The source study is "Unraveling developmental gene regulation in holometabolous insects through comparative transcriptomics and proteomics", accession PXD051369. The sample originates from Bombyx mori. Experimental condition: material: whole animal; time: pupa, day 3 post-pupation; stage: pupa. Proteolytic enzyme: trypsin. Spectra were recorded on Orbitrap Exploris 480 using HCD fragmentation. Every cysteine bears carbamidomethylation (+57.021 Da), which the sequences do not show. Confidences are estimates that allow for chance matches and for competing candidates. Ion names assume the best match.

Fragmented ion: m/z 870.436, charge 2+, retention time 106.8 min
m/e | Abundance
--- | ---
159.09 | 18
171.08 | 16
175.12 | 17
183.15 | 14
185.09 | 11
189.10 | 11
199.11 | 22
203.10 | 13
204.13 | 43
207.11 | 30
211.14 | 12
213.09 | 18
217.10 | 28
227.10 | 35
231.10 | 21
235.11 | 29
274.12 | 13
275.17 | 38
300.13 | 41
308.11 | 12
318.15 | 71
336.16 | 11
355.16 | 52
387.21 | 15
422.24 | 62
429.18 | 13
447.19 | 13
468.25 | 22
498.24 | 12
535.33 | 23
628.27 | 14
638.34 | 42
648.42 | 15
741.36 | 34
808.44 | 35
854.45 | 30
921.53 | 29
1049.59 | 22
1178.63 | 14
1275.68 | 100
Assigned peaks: 204.13 y2; 275.17 y3; 422.24 y4; 535.33 y5; 648.42 y6; 808.44 y7; 921.53 y8; 1049.59 y9; 1178.63 y10; 1275.68 y11; 638.34 y11 2+; 235.11 b2; 336.16 b3; 217.10 b2-H2O; 318.15 b3-H2O; 447.19 b4-H2O; 207.11 a2; 199.11 internal-EP-CO; 203.10 internal-TE-CO; 213.09 internal-TE-H2O; 227.10 internal-EP; 231.10 internal-TE; 274.12 internal-LC; 355.16 internal-PEQ; 387.21 internal-LCL; 468.25 internal-PEQL; 741.36 internal-PEQLCL
Call: FSTEPEQLCLIFAGK (99%)
Mods: only the fixed ones
Chemical formula: C79H122N18O24S
Theoretical neutral mass: 1738.8600 Da
Cleavages seen: 12 of 14
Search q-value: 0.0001
Source protein: Ubiquilin-4 (101740241, A0A8R1WLY9)
Species: Bombyx mori
Observed mass: 1738.857 Da
Residues whose order the peaks leave open: F1-S2, G14-K15